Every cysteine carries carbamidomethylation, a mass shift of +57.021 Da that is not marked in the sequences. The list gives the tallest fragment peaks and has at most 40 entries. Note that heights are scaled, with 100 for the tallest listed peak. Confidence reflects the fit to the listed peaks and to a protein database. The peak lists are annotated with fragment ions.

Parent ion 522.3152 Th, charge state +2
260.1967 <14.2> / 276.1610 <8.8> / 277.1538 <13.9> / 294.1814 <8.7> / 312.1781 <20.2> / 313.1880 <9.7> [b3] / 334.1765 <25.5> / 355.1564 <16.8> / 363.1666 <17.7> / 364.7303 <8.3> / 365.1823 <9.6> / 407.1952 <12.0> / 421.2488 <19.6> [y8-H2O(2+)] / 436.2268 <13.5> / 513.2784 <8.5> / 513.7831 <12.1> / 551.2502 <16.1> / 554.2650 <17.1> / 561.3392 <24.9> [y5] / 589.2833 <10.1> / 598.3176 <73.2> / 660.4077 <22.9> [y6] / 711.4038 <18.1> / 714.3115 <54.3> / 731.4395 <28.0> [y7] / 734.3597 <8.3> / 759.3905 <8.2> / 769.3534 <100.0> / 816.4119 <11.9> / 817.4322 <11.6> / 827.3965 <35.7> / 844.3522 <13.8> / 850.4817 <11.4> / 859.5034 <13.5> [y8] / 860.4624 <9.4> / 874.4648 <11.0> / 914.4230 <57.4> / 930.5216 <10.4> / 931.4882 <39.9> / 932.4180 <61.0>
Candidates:
1) LAQAVTALTR, good
Molecular formula: C45H82N14O14
Error: +2.3 ppm
Cleavages seen: 4 of 9
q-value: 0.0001
From protein: Penicillin acylase family protein (MXAN_2906, Q1D8A6)
Protein's organism: Myxococcus xanthus
Measured neutral mass: 1042.616 Da
Likely also present: IYSQFMEK, charge 2, m/z 523.25; its peaks: 277.1538 b2, 407.1952 y3, 554.2650 y4, 769.3534 y6, 932.4180 y7

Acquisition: Sample source (organism): Myxococcus xanthus. Sample details: material: cells; treatment: biotin 100 µM and cephalexin 35 µg/ml; time: 4 h; medium: 1% CTT liquid medium; extract: streptavidin enrichment of biotinylated proteins, on-bead tryptic digest. Proteins were proteolysed with trypsin. The instrument in this experiment was Orbitrap Exploris 480; ions were fragmented by HCD.